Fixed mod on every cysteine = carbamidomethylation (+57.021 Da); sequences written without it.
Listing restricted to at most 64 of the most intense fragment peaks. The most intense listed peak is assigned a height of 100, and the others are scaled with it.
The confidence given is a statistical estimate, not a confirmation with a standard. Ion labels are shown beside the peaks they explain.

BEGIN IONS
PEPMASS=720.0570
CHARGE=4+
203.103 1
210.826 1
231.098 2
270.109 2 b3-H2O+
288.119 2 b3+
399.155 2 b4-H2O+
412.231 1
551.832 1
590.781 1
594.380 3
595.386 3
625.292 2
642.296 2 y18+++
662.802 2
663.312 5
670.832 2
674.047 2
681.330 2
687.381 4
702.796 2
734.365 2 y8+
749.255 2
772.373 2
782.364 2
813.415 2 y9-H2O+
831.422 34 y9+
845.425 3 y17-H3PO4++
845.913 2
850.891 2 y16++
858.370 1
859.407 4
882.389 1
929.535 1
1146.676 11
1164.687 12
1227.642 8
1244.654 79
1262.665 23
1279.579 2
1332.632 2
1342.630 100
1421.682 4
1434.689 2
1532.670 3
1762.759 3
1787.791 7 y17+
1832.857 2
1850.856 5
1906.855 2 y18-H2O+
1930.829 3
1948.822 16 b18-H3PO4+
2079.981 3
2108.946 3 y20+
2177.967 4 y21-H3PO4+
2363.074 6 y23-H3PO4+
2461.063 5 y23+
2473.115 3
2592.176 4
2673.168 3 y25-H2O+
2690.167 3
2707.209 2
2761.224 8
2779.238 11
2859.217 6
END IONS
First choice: ADTEGKS[Phospho]PSHSSSNRPFT[Phospho]PPTSTGGSK
How sure: 60%
Lower-ranked matches: ADTEGKS[Phospho]PSHSSS[Phospho]NRPFTPPTSTGGSK, probability 10%; ADTEGKS[Phospho]PSHSS[Phospho]SNRPFTPPTSTGGSK, probability 10%; other, probability 20%

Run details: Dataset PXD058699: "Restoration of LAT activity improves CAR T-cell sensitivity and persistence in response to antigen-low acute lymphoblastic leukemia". Origin (species): Homo sapiens. Protease for the digest: trypsin. Data acquired on Q Exactive HF-X. Note that fragments of known charge are reported as if singly charged.